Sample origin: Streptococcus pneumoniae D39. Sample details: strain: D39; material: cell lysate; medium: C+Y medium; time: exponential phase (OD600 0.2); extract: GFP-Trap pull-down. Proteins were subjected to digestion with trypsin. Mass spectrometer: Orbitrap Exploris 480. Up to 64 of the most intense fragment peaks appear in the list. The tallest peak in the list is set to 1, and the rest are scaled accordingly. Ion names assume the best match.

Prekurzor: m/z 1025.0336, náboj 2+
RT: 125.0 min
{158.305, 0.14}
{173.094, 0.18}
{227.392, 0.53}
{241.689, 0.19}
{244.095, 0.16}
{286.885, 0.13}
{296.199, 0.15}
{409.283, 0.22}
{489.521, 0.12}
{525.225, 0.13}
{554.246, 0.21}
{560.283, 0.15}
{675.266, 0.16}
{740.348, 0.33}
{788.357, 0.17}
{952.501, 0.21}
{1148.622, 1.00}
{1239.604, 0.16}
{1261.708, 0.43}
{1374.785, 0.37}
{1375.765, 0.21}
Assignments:
ion	m/z
y4	554.246
y6 +SV	740.348
y8 +VI	952.501
y10 +PV	1148.622
y11 +I	1261.708
y12 +I	1374.785
b2 +TA	173.094
b8	788.357
DQ internal	244.095
PVV internal	296.199
IPVV internal	409.283
Best hit: TADQAGMIIPVVISVYEDK
Confidence in the match: fairly high
Modified residues: none
Mass error: +1.3 ppm
Intensity explained: 64%
Cleavages seen: 7 of 18
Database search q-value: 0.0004
Order not fixed by the main ion series: T1-A2, D3-M7, P10-V11, V12-I13, S14-V15, Y16-K19